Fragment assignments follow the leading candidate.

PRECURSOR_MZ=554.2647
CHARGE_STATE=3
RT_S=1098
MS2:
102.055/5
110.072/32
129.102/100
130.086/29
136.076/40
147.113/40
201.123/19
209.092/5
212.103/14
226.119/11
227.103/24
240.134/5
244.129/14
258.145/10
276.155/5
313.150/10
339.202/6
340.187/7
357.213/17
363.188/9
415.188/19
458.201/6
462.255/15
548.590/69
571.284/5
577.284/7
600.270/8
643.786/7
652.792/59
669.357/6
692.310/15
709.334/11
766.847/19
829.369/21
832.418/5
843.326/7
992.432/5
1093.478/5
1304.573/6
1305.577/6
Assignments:
* 147.113 = y1
* 276.155 = y2
* 363.188 = y3
* 462.255 = y4
* 577.284 = y5
* 692.310 = y6
* 829.369 = y7
* 415.188 = y7(2+)
* 992.432 = y8
* 1093.478 = y9
* 1304.573 = y11
* 652.792 = y11(2+)
* 709.334 = y12(2+)
* 766.847 = y13(2+)
* 244.129 = b2
* 357.213 = b3
* 669.357 = b6
* 832.418 = b7
* 600.270 = b10(2+)
* 129.102 = y1-H2O
* 130.086 = y1-NH3
* 258.145 = y2-H2O
* 643.786 = y11-H2O(2+)
* 226.119 = b2-H2O
* 227.103 = b2-NH3
* 339.202 = b3-H2O
* 340.187 = b3-NH3
* 548.590 = prec-NH3(3+)
* 212.103 = internal-PN
* 313.150 = internal-PNT
* 102.055 = immonium E
* 110.072 = immonium H
* 136.076 = immonium Y
* 1305.577 = y11+i
Top candidate: KDIPNTYHDDVSEK
Probability: 99%
Modified residues: none | Calculated mass: 1659.7740 Da | Bonds covered: 12 of 13 | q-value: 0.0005

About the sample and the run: The sample derives from Bacillus subtilis subsp. subtilis str. 168. The digesting enzyme was trypsin. The instrument was Q Exactive HF.